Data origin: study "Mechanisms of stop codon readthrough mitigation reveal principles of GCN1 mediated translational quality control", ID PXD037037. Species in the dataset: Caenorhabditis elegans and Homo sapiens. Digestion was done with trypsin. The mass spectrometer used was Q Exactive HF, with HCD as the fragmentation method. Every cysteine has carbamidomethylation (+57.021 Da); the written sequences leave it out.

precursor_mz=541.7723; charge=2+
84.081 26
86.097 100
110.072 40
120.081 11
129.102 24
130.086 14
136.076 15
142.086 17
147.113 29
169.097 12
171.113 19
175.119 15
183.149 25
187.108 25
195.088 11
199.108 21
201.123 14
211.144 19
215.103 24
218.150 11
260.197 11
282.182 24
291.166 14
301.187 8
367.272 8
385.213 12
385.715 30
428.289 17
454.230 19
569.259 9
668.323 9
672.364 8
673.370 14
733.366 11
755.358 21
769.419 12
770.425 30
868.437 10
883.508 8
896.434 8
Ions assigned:
m/z 147.113: y1 +K
m/z 291.166: y3 +GS
m/z 454.230: y4 +Y
m/z 569.259: y5 +D
m/z 668.323: y6 +V
m/z 755.358: y7 +S
m/z 868.437: y8 +I
m/z 215.103: b2 +VD
m/z 129.102: y1-H2O
m/z 130.086: y1-NH3
m/z 187.108: a2
m/z 84.081: immonium K-NH3
m/z 86.097: immonium L/I
m/z 136.076: immonium Y
Leading candidate: VDISVDYGSK, 0.99
Chemical formula: C47H75N11O18
Mass error: +0.8 ppm
Share of listed intensity explained: 45%
Bond coverage: 7 of 9
Order not shown by the fragments: V1-D2, G8-S9